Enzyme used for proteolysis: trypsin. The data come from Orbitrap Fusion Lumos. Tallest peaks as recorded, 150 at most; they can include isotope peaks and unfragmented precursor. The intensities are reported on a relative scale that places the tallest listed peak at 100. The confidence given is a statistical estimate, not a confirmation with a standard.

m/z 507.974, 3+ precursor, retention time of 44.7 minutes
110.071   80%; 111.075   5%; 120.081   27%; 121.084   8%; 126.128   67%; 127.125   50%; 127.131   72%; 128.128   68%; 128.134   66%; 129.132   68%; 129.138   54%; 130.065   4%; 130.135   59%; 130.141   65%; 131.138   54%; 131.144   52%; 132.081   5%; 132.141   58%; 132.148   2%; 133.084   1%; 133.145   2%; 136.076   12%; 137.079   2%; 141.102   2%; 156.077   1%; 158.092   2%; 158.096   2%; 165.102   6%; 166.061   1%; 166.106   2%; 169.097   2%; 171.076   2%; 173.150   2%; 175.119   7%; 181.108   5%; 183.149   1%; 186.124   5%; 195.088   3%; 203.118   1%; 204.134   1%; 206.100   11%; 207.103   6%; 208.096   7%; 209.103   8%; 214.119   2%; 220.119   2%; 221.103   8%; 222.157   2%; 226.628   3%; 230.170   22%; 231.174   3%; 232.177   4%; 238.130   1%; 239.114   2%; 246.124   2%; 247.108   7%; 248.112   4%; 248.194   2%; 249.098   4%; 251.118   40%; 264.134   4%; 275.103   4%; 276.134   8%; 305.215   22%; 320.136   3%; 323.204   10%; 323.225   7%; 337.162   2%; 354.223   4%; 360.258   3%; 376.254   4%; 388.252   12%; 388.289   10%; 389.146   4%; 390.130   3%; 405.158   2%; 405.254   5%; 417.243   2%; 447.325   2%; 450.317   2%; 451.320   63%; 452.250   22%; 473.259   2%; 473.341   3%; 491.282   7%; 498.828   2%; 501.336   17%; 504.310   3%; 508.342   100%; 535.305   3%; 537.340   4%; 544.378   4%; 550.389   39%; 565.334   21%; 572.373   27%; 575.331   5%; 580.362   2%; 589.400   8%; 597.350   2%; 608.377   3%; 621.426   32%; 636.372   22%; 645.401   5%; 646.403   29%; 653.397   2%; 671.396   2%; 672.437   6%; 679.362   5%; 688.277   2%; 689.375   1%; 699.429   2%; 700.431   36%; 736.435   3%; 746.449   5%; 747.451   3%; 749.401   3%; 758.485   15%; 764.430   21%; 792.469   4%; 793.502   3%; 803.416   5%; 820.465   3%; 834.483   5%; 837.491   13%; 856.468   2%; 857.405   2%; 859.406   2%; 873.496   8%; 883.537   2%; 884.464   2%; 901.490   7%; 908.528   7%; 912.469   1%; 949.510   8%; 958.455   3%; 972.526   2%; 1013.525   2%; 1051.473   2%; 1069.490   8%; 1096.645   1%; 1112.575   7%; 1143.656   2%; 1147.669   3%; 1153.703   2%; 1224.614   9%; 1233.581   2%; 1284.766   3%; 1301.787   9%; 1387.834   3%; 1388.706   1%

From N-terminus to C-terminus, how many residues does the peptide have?
8 residues.

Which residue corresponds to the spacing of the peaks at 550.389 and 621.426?
The interval measures 71.037 and matches alanine (A), residue mass 71.037.

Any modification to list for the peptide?
Yes. What should be reported: a TMTpro tag on the N-terminus, oxidation on M1 and a TMTpro tag on K8.

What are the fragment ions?
110.071 = imm. H | 127.131 = reporter | 129.132 = reporter | 128.128 = reporter | 126.128 = reporter | 128.134 = reporter | 130.141 = reporter | 451.320 = y1 | 130.135 = reporter | 132.141 = reporter | 129.138 = reporter | 131.138 = reporter | 131.144 = reporter | 127.125 = reporter | 550.389 = y2 | 700.431 = b4-CH4SO | 621.426 = y3 | 572.373 = b3-CH4SO | 305.215 = tag ion | 636.372 = b3 | 452.250 = b1 | 764.430 = b4 | 565.334 = b2 | 501.336 = b2-CH4SO | 758.485 = y4 | 837.491 = b5-CH4SO | 873.496 = a5 | 908.528 = b6-CH4SO | 901.490 = b5 | 111.075 = imm. H M+1 | 537.340 = a2 | 736.435 = a4 | 608.377 = a3 | 972.526 = b6 | 337.162 = int(AQH) | 884.464 = b5-NH3 | 132.148 = reporter | 133.145 = reporter

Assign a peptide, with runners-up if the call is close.
[TMTpro]-M[Oxidation]LAQHAVK[TMTpro]
Assignment confidence: 99%
Close rivals: nothing close

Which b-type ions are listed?
b1, b2, b3, b4, b5 and b6.